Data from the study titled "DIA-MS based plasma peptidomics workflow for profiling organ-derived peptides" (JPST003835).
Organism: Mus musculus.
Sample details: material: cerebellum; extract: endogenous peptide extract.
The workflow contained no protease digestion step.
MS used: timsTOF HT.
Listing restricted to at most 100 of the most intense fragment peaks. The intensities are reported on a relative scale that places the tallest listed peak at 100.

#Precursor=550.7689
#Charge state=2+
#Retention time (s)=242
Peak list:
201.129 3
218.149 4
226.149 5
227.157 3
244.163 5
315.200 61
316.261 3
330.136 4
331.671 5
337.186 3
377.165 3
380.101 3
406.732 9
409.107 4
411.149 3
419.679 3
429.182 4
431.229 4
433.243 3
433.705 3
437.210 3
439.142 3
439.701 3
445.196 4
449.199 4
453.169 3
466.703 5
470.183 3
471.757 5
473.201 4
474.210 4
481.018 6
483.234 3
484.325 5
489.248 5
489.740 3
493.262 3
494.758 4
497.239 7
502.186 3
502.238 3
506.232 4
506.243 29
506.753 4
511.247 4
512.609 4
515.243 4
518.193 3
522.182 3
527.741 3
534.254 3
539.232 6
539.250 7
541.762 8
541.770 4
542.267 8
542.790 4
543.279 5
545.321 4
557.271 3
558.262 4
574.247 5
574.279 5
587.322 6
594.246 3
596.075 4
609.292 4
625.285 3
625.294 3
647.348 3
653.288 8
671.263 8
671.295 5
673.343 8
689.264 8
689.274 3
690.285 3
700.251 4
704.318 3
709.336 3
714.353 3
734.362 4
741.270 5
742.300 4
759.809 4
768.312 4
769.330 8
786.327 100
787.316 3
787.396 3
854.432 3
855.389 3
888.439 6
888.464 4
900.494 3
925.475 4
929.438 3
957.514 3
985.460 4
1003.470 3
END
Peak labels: y2 +KA at 218.149, y3 +P at 315.200, y6 +KDD at 673.343, y7 +N at 787.396, y8 +T at 888.439, y9 +D at 1003.470, y9 2+ at 502.238, b6 at 671.295, b7 +D at 786.327, b9 2+ +PK at 506.243, y9-H2O at 985.460, b4-NH3 at 411.149, b5-NH3 at 539.250, b6-H2O at 653.288, b7-H2O at 768.312, b9-H2O 2+ at 497.239, p-H2O 2+ at 541.762, int(NKDD) at 473.201, p-H2O 2+ isotope at 542.267
Best match: PDTNKDDPKA, 99%
PTMs: none
Chemical formula: C45H73N13O19
Precursor error: +7.9 ppm
Intensity explained: 46%
Backbone bonds with an ion: 8 of 9
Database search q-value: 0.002
Protein: DnaJ homolog subfamily A member 3, mitochondrial (Dnaja3, Q99M87)
Protein positions: 122-131
Protein's organism: Mus musculus
Measured neutral mass: 1099.523 Da
Order taken from the database: K5-D6